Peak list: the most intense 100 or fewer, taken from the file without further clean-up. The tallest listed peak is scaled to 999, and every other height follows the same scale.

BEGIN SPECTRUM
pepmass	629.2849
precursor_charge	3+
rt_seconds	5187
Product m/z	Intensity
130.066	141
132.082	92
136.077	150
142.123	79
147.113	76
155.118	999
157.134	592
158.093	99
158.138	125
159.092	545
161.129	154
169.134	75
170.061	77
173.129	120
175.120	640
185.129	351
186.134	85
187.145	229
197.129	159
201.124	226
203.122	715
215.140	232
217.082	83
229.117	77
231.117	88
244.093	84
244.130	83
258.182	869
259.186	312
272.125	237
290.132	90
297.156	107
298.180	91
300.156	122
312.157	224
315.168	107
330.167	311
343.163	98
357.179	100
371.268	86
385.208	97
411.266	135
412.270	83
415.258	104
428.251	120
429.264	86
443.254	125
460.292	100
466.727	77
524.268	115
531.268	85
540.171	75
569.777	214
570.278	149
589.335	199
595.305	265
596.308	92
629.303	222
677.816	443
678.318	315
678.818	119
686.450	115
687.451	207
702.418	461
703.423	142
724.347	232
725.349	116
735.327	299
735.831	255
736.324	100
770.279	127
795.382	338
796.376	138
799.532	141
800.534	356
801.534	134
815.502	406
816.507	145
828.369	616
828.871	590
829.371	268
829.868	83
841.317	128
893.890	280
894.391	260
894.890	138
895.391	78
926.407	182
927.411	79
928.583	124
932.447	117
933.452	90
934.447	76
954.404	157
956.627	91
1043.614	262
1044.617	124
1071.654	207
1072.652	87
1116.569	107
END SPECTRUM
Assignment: VMWDTDAIHAEAFAMR with a sodium ion in place of a proton (+21.982 Da); the site is not settled (high)
Ion assignments:
m/z 158.093: y1-17
m/z 159.092: immonium W
m/z 175.120: y1
m/z 203.122: a2
m/z 231.117: b2
m/z 272.125: int(AEA)
m/z 466.727: y8(2+)
m/z 524.268: y4
m/z 540.171: int(WDTD(+21.98))
m/z 595.305: y5
m/z 596.308: y5 M+1
m/z 677.816: y12(2+)
m/z 678.318: y12(2+) M+1
m/z 678.818: y12(2+) M+2
m/z 724.347: y6
m/z 725.349: y6 M+1
m/z 735.327: y13(2+)
m/z 735.831: y13(2+) M+1
m/z 770.279: b6
m/z 795.382: y7
m/z 828.369: y14(2+)
m/z 828.871: y14(2+) M+1
m/z 829.371: y14(2+) M+2
m/z 829.868: y14(2+) M+3
m/z 841.317: b7
m/z 893.890: y15(2+)
m/z 894.391: y15(2+) M+1
m/z 894.890: y15(2+) M+2
m/z 895.391: y15(2+) M+3
m/z 926.407: a8
m/z 927.411: a8 M+1
m/z 932.447: y8
m/z 933.452: y8 M+1
m/z 934.447: y8 M+2
m/z 954.404: b8
m/z 1116.569: y10

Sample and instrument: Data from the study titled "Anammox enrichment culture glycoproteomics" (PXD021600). The study's record names Candidatus Kuenenia stuttgartensis and Candidatus Brocadia sapporoensis. Conditions of this sample: material: enrichment culture biomass. Proteins were subjected to digestion with trypsin. Peptides were fragmented with HCD and the spectra were recorded on Q Exactive.